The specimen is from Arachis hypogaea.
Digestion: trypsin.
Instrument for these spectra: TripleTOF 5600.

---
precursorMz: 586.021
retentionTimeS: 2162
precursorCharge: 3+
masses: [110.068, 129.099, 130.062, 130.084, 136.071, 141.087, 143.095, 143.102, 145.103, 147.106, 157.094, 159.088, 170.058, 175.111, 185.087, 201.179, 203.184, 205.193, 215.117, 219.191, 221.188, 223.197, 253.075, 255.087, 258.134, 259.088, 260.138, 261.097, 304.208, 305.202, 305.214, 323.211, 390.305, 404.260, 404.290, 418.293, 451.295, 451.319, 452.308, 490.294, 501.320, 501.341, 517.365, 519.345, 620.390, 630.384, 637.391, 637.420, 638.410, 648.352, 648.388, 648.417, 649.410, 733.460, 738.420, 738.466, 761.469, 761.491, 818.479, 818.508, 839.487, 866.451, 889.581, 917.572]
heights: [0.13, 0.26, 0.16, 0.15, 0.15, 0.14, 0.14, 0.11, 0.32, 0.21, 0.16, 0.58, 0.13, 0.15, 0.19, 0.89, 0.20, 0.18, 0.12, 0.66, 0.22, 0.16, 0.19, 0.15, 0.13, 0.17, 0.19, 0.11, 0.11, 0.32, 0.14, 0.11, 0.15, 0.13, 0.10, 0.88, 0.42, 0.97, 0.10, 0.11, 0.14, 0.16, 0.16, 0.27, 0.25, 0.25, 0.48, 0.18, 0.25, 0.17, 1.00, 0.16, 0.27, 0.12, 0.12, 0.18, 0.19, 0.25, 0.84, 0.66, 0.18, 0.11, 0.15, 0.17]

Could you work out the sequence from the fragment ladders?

The precursor appears at m/z 586.021 with charge 3+; its neutral mass is 1755.041 Da.

y series, read from the C-terminus, beginning at water plus a proton (19.018):
y1 451.319: +432.301 = K(+304.21)
y2 637.391: +186.072 = W
y4 839.487: +202.096 = a gap (could be A + M, or T + T, in either order)
From the end of the y ladder to the whole peptide (MH+): 916.56 = a stretch that the mass alone does not identify

Starting from a proton (1.007), the b series reads from the N-terminus:
b1 418.293: +417.286 = L/I with the terminal +304.21
b2 519.345: +101.052 = T
b3 648.388: +129.043 = E
b4 761.469: +113.081 = L/I
b5 818.479: +57.010 = G

From b 818.479, y 839.487 and the neutral mass: 99.09 = V

These steps get as far as (+304.21)-LTELGV{202.096}WK(+304.21), leaving the gaps open. Read L as L or I.

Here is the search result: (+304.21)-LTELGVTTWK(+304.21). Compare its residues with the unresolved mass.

TT accounts for the 202.096 gap (calc. 202.095).
The whole peptide comes to 1755.039 Da, against 1755.041 measured.

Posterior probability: 99%
Peak labels:
305.214: whole tag
390.305: a1
418.293: b1
451.319: y1
501.341: b2-H2O
519.345: b2
620.390: a3
630.384: b3-H2O
637.391: y2
648.388: b3
761.469: b4
818.479: b5
839.487: y4
917.572: b6